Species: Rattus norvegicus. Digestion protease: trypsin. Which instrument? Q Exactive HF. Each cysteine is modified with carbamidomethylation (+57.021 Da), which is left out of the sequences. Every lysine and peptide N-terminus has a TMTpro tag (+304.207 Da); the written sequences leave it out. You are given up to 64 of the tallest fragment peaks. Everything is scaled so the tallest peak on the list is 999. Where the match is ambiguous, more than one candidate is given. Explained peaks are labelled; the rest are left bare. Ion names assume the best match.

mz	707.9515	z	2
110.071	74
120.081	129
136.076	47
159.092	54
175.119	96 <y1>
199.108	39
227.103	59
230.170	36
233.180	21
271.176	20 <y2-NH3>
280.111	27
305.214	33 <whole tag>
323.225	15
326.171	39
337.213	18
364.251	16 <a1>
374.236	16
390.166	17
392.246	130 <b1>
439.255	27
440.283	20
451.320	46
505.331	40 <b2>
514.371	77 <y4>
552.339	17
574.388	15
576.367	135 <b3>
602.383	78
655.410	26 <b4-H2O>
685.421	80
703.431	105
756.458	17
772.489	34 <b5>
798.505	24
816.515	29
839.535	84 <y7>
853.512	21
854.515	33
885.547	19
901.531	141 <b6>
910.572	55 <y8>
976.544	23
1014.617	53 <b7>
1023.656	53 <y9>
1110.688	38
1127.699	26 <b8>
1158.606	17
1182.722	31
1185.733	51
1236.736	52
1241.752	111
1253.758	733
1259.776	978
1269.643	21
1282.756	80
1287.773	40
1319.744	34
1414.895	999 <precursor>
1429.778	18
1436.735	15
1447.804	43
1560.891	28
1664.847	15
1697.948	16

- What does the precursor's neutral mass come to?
  The neutral mass is 1413.888 Da, from (m/z − 1.00728) × 2.

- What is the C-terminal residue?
  Arginine [R].

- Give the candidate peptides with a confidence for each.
  SLAPVELLLR
Confidence: 99%

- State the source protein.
  Serine/threonine-protein kinase N1 (Pkn1, Q63433), residues 69 to 78.

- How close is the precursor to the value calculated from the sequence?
  Theoretical m/z = 707.9513, thus error = +0.3 ppm.

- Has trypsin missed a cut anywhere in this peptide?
  None.

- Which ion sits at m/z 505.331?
  m/z 505.331: b2, the first 2 residues (SL), charge 1+.